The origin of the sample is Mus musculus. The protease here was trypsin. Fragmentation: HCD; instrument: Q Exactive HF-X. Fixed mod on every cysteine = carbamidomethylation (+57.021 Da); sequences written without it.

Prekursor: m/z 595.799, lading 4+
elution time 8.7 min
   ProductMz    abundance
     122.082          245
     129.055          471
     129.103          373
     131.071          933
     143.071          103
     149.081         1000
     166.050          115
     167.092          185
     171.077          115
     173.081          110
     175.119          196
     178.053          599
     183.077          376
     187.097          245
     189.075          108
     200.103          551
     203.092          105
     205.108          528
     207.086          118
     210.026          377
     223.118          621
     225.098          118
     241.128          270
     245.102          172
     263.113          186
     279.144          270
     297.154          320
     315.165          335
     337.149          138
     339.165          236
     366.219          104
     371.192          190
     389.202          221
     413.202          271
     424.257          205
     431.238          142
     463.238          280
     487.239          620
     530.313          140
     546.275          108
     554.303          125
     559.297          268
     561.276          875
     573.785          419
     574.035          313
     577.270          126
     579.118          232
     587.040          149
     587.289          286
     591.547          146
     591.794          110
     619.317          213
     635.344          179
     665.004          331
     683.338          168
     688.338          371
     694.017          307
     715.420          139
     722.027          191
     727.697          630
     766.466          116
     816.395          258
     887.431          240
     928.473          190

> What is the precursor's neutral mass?
2379.167 Da, where the mass equals 4 times (m/z − 1.00728).

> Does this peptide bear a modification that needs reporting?
Nope.

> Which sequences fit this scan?
AQTSHANLRADAEKAQEQQQR
Probability: 0.99

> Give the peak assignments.
175.119 → y_1 +R
431.238 → y_3 +QQ
559.297 → y_4 +Q
688.338 → y_5 +E
816.395 → y_6 +Q
887.431 → y_7 +A
928.473 → y_16^2+
619.317 → y_16^3+
665.004 → y_17^3+ +H
694.017 → y_18^3+ +S
727.697 → y_19^3+ +T
200.103 → b_2 +AQ
183.077 → b_2-17
591.547 → precursor-17^4+
591.794 → precursor-17^4+ M+1

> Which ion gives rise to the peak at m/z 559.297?
m/z 559.297 represents y_4, namely the last 4 residues (QQQR), charge 1+.